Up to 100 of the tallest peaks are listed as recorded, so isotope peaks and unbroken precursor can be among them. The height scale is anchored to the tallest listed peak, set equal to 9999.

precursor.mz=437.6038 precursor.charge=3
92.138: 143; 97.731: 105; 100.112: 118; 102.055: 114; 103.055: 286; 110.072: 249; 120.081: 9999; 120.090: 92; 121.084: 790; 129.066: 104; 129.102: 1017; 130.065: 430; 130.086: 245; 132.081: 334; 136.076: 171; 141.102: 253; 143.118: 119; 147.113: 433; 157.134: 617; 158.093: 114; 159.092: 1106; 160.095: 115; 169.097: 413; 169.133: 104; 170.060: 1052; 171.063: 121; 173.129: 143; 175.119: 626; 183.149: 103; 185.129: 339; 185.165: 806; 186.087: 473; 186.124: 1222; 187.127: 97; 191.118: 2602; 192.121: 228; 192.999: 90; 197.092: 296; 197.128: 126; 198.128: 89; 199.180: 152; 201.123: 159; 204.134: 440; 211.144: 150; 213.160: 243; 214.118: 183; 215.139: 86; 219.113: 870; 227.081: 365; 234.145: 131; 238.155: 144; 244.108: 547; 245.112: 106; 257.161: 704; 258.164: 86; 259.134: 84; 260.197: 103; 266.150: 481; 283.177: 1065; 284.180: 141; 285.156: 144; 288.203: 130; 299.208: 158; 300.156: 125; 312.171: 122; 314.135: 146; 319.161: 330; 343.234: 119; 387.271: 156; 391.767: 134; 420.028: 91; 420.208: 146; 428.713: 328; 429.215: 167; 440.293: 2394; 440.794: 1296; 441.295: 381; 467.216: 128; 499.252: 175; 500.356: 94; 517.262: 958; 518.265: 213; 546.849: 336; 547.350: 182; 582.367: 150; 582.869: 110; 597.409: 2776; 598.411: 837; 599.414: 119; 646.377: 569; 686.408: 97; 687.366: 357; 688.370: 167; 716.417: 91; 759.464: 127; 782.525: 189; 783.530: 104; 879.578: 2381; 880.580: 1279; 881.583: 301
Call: FAGGVPK(+57.02)PIVLR (0.90)
Molecular formula: C62H103N17O14
Precursor error: +1.9 ppm
Bonds covered: 9 of 11
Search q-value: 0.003
Protein's organism: Coprothermobacter proteolyticus
Observed mass: 1309.790 Da
Fragment assignments: imm. F (120.081), y5 (597.409), a2 (191.118), y7++ (440.293), y7 (879.578), y7++ isotope (440.794), y7 isotope (880.580), int PK(+57.02) (283.177), b2 (219.113), y5 isotope (598.411), int IV-CO (185.165), imm. F isotope (121.084), y1 (175.119), int AGG (186.087), y7++ 2nd isotope (441.295), y10++ (546.849), y7 2nd isotope (881.583), int IV (213.160), a2 isotope (192.121), y6 (782.525), int GGV (214.118), y10++ isotope (547.350), y5++ (299.208), y3 (387.271), y11++ (582.367), int PI (211.144), int AGGV (285.156), int PK(+57.02) isotope (284.180), y6++ (391.767), y2 (288.203), int VP (197.128), y5 2nd isotope (599.414), y1-NH3 (158.093), y11++ isotope (582.869), int AG (129.066), int VP-CO (169.133), y6 isotope (783.530), int PI-CO (183.149), y4 (500.356)

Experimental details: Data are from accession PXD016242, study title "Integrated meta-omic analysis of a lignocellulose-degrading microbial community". Recorded for this sample: organism: SEM1b microbial consortium (Ruminiclostridium thermocellum, Coprothermobacter proteolyticus, Methanothermobacter thermautotrophicus and others); material: cells from culture; medium: spruce cellulose medium; time: 38 h. Proteins were proteolysed with trypsin. Fragmentation: HCD; instrument: Q Exactive.